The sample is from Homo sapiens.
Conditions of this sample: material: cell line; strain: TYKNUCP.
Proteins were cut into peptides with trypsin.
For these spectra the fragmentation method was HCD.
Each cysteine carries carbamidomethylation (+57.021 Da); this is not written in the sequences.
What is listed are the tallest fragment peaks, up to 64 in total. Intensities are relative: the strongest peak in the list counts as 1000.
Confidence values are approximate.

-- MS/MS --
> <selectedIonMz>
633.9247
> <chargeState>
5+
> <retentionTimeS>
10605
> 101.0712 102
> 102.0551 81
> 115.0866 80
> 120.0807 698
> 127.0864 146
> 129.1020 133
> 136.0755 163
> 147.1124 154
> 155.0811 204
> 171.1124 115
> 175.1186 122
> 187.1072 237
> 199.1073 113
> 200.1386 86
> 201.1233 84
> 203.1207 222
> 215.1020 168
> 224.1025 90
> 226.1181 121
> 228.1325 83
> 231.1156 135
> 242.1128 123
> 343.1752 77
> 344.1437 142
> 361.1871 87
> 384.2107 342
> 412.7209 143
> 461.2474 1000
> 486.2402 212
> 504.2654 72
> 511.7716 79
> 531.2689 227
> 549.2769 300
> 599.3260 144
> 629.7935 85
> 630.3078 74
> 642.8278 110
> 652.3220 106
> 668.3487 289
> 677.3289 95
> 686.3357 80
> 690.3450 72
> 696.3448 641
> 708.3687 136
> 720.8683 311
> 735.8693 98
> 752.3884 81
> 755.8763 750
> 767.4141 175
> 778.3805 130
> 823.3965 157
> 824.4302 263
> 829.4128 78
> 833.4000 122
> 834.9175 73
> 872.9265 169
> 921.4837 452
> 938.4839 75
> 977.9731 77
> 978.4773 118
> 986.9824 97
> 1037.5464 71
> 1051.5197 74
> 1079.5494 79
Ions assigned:
175.1186	y1 +R
486.2402	y4 +SHS
599.3260	y5 +L
767.4141	y7 +PA
384.2107	y7++
824.4302	y8 +G
412.7209	y8++
921.4837	y9 +P
461.2474	y9++
511.7716	y10++ +T
1079.5494	y11 +G
549.2769	b5
696.3448	b6 +F
986.9824	b17++
531.2689	b5-H2O
977.9731	b17-H2O++
978.4773	b17-NH3++
668.3487	a6
127.0864	PG-CO internal
155.0811	PG internal
171.1124	LG internal
199.1073	PT internal
200.1386	NL-CO internal
201.1233	LS internal
226.1181	PQ internal
228.1325	NL internal
101.0712	imm Q
102.0551	imm E
120.0807	imm F
Putative peptide: RTGFSFPTQEPRPQTQNLGTPGPALSHSR with an M+1 precursor - 0.90
Theoretical neutral mass: 3163.5911 Da
Cleavages seen: 11 of 28
Source protein: Vinexin (SORBS3, O60504)
Organism: Homo sapiens
Residues the ladder does not order: R1-S5, P7-N17, P23-A24, S26-S28